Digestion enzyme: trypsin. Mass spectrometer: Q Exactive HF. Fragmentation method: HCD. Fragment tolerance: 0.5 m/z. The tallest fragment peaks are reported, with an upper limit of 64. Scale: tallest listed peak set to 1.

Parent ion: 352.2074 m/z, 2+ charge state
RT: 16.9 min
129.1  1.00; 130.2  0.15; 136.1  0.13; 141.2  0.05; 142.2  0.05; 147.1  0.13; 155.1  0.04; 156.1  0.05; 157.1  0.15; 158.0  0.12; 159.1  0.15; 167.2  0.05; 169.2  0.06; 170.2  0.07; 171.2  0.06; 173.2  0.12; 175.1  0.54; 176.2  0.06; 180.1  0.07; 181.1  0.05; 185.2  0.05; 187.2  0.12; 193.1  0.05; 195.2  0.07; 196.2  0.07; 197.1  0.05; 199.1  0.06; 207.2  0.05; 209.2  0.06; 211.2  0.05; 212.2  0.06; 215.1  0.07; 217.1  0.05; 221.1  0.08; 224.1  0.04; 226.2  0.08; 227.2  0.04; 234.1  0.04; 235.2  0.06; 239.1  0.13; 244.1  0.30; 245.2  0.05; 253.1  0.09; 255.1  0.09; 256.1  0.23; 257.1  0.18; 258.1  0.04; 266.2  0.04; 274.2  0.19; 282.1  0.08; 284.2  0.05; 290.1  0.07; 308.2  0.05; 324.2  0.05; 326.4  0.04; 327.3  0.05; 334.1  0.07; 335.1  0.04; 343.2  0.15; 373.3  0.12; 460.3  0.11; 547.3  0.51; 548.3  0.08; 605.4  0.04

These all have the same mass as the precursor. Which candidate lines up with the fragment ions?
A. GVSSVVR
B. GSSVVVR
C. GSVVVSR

A, sequence GVSSVVR.

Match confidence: 99%
Ion assignments: 129.1 a2, 157.1 b2, 175.1 y1, 226.2 b3-H2O, 244.1 b3, 256.1 y2-H2O, 274.2 y2, 343.2 precursor-H2O++, 373.3 y3, 460.3 y4, 547.3 y5, 548.3 y5 13C